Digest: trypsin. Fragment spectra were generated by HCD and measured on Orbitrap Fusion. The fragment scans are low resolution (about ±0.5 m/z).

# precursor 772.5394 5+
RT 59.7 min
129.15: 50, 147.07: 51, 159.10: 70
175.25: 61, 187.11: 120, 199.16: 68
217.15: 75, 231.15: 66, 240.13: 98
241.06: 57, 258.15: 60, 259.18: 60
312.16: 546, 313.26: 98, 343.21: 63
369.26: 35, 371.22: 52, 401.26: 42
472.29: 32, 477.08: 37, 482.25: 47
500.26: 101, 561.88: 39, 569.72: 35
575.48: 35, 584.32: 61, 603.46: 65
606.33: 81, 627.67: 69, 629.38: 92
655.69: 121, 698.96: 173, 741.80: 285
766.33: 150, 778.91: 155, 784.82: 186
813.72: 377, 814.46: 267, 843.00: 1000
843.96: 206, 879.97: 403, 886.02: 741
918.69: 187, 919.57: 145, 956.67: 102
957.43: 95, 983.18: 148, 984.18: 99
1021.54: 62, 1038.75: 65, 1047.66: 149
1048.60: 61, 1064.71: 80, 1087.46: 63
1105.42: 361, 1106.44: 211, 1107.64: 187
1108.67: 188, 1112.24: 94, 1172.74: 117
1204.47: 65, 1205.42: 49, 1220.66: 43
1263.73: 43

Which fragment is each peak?
175.25 y1; 312.16 y2; 603.46 y10^2; 918.69 y15^2; 983.18 y16^2; 655.69 y16^3; 1047.66 y17^2; 698.96 y17^3; 1112.24 y18^2; 741.80 y18^3; 784.82 y19^3; 813.72 y20^3; 843.00 y21^3; 886.02 y22^3; 187.11 b2; 258.15 b3; 371.22 b4; 500.26 b5; 629.38 b6; 1105.42 b10; 1204.47 b11; 879.97 y22-18^3; 240.13 b3-18; 1087.46 b10-18; 159.10 a2; 343.21 a4; 472.29 a5; 1106.44 b10 M+1; 1205.42 b11 M+1

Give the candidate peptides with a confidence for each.
VSALEEDMDDVESSEEEEEEDEKLERVPSPDHR [99%]

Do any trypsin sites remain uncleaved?
After K23 and R26; 2 in total.

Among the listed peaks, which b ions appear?
b2, b3, b4, b5, b6, b10 and b11.